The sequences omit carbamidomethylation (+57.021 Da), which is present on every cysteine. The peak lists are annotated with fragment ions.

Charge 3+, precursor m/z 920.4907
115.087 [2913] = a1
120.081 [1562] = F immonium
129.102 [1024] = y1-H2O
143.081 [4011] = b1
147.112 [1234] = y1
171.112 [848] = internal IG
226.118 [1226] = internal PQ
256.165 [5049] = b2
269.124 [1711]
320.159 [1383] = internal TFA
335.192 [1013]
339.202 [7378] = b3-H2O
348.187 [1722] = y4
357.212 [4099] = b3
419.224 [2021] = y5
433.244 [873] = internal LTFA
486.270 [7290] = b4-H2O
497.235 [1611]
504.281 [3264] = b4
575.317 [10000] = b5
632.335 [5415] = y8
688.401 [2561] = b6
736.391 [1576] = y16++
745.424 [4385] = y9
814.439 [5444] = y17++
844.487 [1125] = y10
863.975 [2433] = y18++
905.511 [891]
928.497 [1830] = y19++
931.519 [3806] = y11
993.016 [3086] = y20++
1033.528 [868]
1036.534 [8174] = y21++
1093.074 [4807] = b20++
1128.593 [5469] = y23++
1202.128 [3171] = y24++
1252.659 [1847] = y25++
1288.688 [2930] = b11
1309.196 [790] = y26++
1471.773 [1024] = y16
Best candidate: [+43.0058]-VLTFALSEEVRPQDTVSVIGGVAGGSK - confident, 99%
Monoisotopic mass: 2758.4501 Da | Precursor mass error: +0.1 ppm | Share of listed intensity explained: 95% | Organism: Homo sapiens

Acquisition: The biological material was derived from Homo sapiens. Sample conditions: material: cell line; strain: 59M. Digestion: trypsin. Fragmentation: HCD.